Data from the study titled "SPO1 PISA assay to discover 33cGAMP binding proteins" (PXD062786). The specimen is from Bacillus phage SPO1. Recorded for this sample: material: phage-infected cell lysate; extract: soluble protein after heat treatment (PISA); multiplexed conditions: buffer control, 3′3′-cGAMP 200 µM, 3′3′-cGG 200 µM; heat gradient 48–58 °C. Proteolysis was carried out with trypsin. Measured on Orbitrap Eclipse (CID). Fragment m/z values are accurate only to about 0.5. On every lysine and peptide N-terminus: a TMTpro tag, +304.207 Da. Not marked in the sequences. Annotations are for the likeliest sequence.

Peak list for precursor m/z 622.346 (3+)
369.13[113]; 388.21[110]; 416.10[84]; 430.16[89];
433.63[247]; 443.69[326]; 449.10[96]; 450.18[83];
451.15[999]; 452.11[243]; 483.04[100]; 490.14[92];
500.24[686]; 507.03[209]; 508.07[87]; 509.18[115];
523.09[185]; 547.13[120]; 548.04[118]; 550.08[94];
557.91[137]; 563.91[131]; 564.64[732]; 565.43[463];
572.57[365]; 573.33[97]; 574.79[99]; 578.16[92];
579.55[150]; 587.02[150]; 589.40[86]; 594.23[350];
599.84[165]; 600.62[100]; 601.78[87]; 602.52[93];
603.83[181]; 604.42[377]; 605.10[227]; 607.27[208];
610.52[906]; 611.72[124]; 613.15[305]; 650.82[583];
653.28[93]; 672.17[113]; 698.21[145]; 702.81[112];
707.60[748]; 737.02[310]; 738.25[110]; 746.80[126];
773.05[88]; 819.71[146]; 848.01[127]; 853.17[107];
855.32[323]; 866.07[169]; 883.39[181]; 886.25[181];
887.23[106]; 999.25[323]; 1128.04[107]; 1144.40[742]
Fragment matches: y1 = 451.15; y4 = 737.02; y4^2 = 369.13; y5 = 866.07; y5^2 = 433.63; y6^2 = 490.14; b4 = 773.05; b5 = 886.25; b5^2 = 443.69; b6 = 999.25; b6^2 = 500.24; b7^2 = 564.64; b9^2 = 650.82; b10^2 = 707.60; b8-H2O^2 = 613.15; y2-H2O or y7^2 = 547.13; y1 iso1 = 452.11; b5 iso1 = 887.23
Best hit: TGYFLLEDGNK 0.99
Elemental formula: C73[13C]14H135N15[15N]4O25
Calculated mass: 1864.0228 Da
Intensity explained: 43%
Bonds covered: 6 of 10
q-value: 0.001
Measured neutral mass: 1864.016 Da